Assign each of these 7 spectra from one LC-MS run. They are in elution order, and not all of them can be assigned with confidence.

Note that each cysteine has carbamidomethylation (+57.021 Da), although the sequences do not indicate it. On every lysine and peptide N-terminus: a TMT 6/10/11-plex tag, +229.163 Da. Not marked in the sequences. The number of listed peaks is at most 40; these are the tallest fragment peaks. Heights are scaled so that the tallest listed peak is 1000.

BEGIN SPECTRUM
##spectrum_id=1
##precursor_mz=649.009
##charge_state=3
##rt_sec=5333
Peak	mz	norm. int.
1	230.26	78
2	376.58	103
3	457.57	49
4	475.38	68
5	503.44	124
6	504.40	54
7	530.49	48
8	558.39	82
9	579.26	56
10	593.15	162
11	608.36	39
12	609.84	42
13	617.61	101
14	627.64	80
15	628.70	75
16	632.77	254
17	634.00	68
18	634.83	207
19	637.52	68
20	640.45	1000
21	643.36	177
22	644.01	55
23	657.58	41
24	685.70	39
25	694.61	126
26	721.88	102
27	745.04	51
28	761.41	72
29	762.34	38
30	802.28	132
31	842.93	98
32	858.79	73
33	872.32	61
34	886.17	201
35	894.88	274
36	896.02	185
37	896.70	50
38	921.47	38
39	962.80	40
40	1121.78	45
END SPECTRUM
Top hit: LNTPPPLAEEEGLASR, carrying a sodium ion in place of a proton (+21.982 Da) at an undetermined site, toss-up, 40%
Fragment assignments: y5+ 503.44; y7+ +EE 761.41; y13++ 694.61; y14++ +T 745.04; y15++ +N 802.28; b2+ +LN 457.57; b3+ +T 558.39; b7+ 962.80; b9++ +AE(na) 593.15; b10++ +E 657.58; b11++ +E 721.88; b14++ +GLA 842.93; b15++ +S 886.17; a3+ 530.49; p-H2O+++ 643.36; y5+ M+1 504.40; y7+ M+1 762.34

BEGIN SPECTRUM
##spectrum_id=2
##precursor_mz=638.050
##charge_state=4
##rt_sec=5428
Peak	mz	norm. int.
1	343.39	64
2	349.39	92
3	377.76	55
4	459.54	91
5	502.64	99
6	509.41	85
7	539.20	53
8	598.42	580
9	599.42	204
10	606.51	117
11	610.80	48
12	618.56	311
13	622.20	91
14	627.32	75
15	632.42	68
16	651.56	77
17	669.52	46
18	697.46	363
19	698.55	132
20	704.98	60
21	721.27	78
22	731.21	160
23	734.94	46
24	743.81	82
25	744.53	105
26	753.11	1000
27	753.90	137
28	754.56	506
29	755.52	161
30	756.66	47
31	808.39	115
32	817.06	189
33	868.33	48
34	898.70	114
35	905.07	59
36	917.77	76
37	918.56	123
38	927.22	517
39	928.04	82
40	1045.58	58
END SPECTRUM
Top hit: IPSAVGYQPTLATDM(ox)GTMQER, carrying a calcium ion in place of two protons (+37.947 Da) at an undetermined site, long shot, 30% or IPSAVGYQPTLATDMGTM(ox)QER with a calcium ion in place of two protons (+37.947 Da) (unlocalised), long shot, 10%
Fragment assignments for the first candidate: y6+ 721.27; y7+ +M(ox) 868.33; y13++ 753.11; y14++ +Q 817.06; y15++ +Y 898.70; y16++ +G 927.22; b1+ +I 343.39; b4+ +PSA 598.42; b5+ +V 697.46; b5++ 349.39; b6+ +G 754.56; b7++ +Y 459.54; b8+ +Q 1045.58; b10++ +PT 622.20; y13-H2O++ 743.81; b3-H2O+ 509.41; a5+ 669.52; b4+ M+1 599.42; b5+ M+1 698.55; b6+ M+1 755.52

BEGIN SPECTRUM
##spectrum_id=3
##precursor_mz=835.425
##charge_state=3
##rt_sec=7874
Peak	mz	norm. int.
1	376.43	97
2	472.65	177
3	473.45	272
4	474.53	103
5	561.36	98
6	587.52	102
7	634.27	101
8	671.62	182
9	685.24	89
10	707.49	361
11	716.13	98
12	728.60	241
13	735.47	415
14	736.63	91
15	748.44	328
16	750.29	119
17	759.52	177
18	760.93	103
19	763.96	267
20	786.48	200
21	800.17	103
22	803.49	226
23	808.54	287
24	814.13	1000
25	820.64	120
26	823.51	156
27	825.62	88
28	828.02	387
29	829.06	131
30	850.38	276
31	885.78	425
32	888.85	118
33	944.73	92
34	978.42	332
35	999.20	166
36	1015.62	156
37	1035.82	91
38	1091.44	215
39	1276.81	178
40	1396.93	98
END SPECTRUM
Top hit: GYALNPVANFHLQN(deam)GAVM(ox)WR, near certain, 98%
Molecular formula: C111[13C]4H171N30[15N]O30S; Theoretical neutral mass: 2503.2633 Da
Fragment assignments: y6+ 735.47; y7+ +N(deam) 850.38; y8+ +Q 978.42; y9+ +L 1091.44; b4+ 634.27; b5+ +N 748.44; b8+ +PVA 1015.62; b10+ +NF 1276.81; b11++ +H 707.49; b12++ +L 763.96; b13++ +Q 828.02; b14++ +N(deam) 885.78; b17++ +GAV 999.20; y6+ M+1 736.63

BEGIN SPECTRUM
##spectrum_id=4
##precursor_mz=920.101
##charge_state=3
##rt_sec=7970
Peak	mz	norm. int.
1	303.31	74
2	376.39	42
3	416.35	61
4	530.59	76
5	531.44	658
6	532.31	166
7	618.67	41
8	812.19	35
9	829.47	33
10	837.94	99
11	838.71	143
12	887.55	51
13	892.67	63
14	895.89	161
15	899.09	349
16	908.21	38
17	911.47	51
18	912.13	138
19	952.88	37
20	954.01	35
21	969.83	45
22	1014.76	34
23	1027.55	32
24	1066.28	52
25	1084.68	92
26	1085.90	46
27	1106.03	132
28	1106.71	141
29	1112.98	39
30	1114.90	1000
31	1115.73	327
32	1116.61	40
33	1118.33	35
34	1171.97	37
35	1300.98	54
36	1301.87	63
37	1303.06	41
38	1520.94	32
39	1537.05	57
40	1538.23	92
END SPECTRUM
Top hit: WDPPEDDGGCEIQNYILEK with a sodium ion in place of a proton (+21.982 Da); the site is not settled, toss-up, 40%
Fragment assignments: y1+ +K 376.39; y3+ +LE 618.67; y13++ 895.89; y16++ +PED 1066.28; y17++ +P 1114.90; b1+ +W 416.35; b2+ +D 531.44; b6+ 969.83; b7+ +D(na) 1106.71; b12++ 812.19; b15++ +QNY 1014.76; y10-H2O+ 1520.94; b2+ M+1 532.31

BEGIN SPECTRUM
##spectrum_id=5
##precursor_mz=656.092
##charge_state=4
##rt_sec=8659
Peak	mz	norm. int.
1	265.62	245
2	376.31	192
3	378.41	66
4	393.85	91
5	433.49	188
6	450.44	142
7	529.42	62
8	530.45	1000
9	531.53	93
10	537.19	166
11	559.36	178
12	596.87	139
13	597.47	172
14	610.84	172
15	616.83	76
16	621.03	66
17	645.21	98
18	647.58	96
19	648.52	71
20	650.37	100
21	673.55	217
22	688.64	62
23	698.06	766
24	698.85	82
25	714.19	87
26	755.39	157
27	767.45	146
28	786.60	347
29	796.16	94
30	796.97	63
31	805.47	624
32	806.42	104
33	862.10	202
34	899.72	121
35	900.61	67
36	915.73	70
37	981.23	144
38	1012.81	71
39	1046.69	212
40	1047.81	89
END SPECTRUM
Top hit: SGLGELILPENEPGSSIMPGK + a calcium ion in place of two protons (+37.947 Da) (site open), toss-up, 40%
Fragment assignments: y1+ +K 376.31; y2+ +G 433.49; y3+ +P 530.45; y13++ 805.47; y14++ +L 862.10; b5+ 673.55; b6+ +L 786.60; b6++ 393.85; b7+ +I 899.72; b7++ 450.44; b8+ +L 1012.81; b17++ 981.23; b18++ +M 1046.69; b16-H2O++ 915.73; y3+ M+1 531.53; b7+ M+1 900.61

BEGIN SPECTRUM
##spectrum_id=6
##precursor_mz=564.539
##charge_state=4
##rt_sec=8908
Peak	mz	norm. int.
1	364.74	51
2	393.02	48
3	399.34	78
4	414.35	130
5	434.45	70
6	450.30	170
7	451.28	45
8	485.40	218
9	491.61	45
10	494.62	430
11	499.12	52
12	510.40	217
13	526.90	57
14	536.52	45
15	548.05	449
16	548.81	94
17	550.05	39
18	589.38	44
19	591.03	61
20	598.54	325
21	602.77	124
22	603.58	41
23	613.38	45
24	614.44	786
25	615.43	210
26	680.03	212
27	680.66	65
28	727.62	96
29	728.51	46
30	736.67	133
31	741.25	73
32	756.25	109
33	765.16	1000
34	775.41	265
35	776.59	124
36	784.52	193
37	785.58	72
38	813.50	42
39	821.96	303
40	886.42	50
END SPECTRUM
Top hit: AIAELGIYPAVDPLDSTSR, carrying a calcium ion in place of two protons (+37.947 Da) at an undetermined site, very likely, 90%
Fragment assignments: y4+ 450.30; y7+ +PLD(ca) 813.50; y11++ 598.54; y12++ +Y 680.03; y13++ +I 736.67; y14++ +G 765.16; b2+ +AI 414.35; b3+ +A 485.40; b4+ +E 614.44; b6+ +LG 784.52; b5+ or y13-H2O++ 727.62; y4+ M+1 451.28; b4+ M+1 615.43; b6+ M+1 785.58

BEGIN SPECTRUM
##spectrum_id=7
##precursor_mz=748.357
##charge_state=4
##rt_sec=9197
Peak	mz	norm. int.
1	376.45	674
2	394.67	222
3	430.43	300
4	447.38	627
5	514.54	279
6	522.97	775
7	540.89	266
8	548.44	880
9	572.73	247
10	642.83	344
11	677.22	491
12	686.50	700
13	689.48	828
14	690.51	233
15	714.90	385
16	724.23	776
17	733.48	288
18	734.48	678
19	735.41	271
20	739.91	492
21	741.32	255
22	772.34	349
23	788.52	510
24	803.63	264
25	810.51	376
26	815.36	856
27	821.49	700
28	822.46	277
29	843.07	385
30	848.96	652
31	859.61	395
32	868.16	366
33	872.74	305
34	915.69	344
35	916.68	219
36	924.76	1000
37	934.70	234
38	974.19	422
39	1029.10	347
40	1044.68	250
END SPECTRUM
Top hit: AEGSDVANAVLDGADCIMLSGETAK with a calcium ion in place of two protons (+37.947 Da); the site is not settled, very likely, 90%
Fragment assignments: y1+ +K 376.45; y2+ +A 447.38; y3+ +T 548.44; y5+ +GE 734.48; y6+ +S 821.49; y7+ +L 934.70; y13++ 810.51; y14++ +D 868.16; y15++ +L 924.76; y16++ +V 974.19; b5+ 689.48; b6+ +V 788.52; b9+ +ANA 1044.68; b12++ +VLD 686.50; b13++ +G 714.90; b18++ 1029.10; b5+ M+1 690.51; y5+ M+1 735.41; y6+ M+1 822.46

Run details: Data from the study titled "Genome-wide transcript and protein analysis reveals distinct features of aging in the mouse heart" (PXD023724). The sample was taken from Mus musculus. Experimental condition: strain: Diversity Outbred; material: heart; mixed in run: 10 mice of ages 6, 12 and 18 months, both sexes. The proteins were cleaved with trypsin. MS instrument: Orbitrap Fusion | fragmentation: CID. Fragment masses are of low resolution, good to about 0.5 m/z.